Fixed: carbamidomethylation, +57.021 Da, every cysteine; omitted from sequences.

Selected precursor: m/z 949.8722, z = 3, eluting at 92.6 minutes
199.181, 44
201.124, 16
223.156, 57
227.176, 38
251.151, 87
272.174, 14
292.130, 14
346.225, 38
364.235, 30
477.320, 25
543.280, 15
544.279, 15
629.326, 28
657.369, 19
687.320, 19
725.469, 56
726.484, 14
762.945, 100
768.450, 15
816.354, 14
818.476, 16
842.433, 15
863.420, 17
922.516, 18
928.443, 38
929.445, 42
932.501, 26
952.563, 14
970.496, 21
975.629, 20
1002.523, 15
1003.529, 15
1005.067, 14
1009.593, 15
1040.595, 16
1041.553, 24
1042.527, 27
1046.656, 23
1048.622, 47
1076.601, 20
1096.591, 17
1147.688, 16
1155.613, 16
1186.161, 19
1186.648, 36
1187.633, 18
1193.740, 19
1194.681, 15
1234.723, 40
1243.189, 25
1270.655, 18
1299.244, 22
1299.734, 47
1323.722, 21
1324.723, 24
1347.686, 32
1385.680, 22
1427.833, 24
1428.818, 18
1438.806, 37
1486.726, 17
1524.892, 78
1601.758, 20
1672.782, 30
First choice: HLLLYQALGWQPPHFAHLPLLLNR
Probability correct: 0.99
Next best: nothing close
Formula: C138H207N37O29
Calculated mass: 2846.5860 Da
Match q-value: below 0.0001
Protein match: Nondiscriminating glutamyl-tRNA synthetase EARS2, mitochondrial (EARS2, Q5JPH6)
Position in protein: 257-280
Species: Homo sapiens
Residues the ladder does not order: H1-L2, Y5-Q6, W10-Q11, P13-F15, H17-L18, P19-R24
Annotated peaks: 725.469 (y6), 975.629 (y8 +HL), 1046.656 (y9 +A), 1427.833 (y12 +PHF), 1524.892 (y13 +P), 762.945 (y13²⁺), 1005.067 (y17²⁺), 1040.595 (y18²⁺ +A), 1186.161 (y20²⁺ +YQ), 1299.244 (y22²⁺ +LL), 251.151 (b2 +HL), 364.235 (b3 +L), 477.320 (b4 +L), 768.450 (b6 +YQ), 952.563 (b8 +AL), 1009.593 (b9 +G), 1323.722 (b11 +WQ), 657.369 (y11-NH3²⁺), 346.225 (b3-H2O), 223.156 (a2), 199.181 (int LL-CO), 227.176 (int LL), 292.130 (int YQ), 1299.734 (y22²⁺ M+1), 1324.723 (b11 M+1)

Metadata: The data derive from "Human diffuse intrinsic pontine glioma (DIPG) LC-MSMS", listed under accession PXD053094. Sample organism: Homo sapiens. The digesting enzyme was trypsin. Spectra from Q Exactive HF, fragmentation method HCD.